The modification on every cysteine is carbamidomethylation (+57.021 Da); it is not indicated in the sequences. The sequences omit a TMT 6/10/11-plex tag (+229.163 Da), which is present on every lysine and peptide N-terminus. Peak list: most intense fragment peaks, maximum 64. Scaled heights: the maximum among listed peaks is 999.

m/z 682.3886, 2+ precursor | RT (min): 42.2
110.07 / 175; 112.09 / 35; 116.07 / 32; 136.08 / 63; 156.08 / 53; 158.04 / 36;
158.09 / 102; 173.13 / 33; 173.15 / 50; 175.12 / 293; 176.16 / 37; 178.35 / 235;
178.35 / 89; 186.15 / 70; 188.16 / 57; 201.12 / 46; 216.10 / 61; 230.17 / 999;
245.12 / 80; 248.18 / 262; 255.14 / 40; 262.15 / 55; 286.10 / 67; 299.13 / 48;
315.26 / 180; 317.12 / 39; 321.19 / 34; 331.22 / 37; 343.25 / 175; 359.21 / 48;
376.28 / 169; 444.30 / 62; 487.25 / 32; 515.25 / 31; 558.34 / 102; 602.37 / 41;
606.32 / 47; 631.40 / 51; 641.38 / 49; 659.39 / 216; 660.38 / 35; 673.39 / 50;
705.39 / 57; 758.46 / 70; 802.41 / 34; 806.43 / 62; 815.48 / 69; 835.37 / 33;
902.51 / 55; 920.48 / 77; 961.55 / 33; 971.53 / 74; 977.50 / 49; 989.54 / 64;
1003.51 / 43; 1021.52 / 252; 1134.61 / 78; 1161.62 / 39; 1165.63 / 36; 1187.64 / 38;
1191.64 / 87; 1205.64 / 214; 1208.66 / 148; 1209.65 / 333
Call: ITNTVGSSISR
Posterior probability: 0.99
Next best: n/a
Bond coverage: 10 of 10
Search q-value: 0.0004
Precursor neutral mass: 1362.763 Da
Termini: one end was not made by the enzyme
Residues the ladder does not order: none
Peaks accounted for:
110.07 / 175 (n/a); 112.09 / 35 (Imm-R-NH3); 116.07 / 32 (n/a); 136.08 / 63 (n/a); 156.08 / 53 (n/a); 158.04 / 36 (n/a);
158.09 / 102 (y1-NH3); 173.13 / 33 (n/a); 173.15 / 50 (n/a); 175.12 / 293 (y1); 176.16 / 37 (n/a); 178.35 / 235 (n/a);
178.35 / 89 (n/a); 186.15 / 70 (n/a); 188.16 / 57 (n/a); 201.12 / 46 (n/a); 216.10 / 61 (n/a); 230.17 / 999 (cleaved tag);
245.12 / 80 (y2-NH3); 248.18 / 262 (n/a); 255.14 / 40 (n/a); 262.15 / 55 (y2); 286.10 / 67 (n/a); 299.13 / 48 (n/a);
315.26 / 180 (a1); 317.12 / 39 (n/a); 321.19 / 34 (n/a); 331.22 / 37 (n/a); 343.25 / 175 (b1); 359.21 / 48 (n/a);
376.28 / 169 (n/a); 444.30 / 62 (b2); 487.25 / 32 (n/a); 515.25 / 31 (n/a); 558.34 / 102 (b3); 602.37 / 41 (n/a);
606.32 / 47 (y6); 631.40 / 51 (a4); 641.38 / 49 (b4-H2O); 659.39 / 216 (b4); 660.38 / 35 (n/a); 673.39 / 50 (precursor-H2O 2+);
705.39 / 57 (y7); 758.46 / 70 (b5); 802.41 / 34 (n/a); 806.43 / 62 (y8); 815.48 / 69 (b6); 835.37 / 33 (n/a);
902.51 / 55 (b7); 920.48 / 77 (y9); 961.55 / 33 (a8); 971.53 / 74 (b8-H2O); 977.50 / 49 (n/a); 989.54 / 64 (b8);
1003.51 / 43 (y10-H2O); 1021.52 / 252 (y10); 1134.61 / 78 (n/a); 1161.62 / 39 (n/a); 1165.63 / 36 (n/a); 1187.64 / 38 (n/a);
1191.64 / 87 (n/a); 1205.64 / 214 (n/a); 1208.66 / 148 (n/a); 1209.65 / 333 (n/a)

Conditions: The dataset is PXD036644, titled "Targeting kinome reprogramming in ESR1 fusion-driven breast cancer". Species listed for the study: Homo sapiens and Mus musculus. Sample conditions: material: patient-derived xenograft tumor; clinical group: ER-positive breast cancer; fraction: 04. The proteins underwent trypsin digestion. Setup: LTQ Orbitrap, HCD.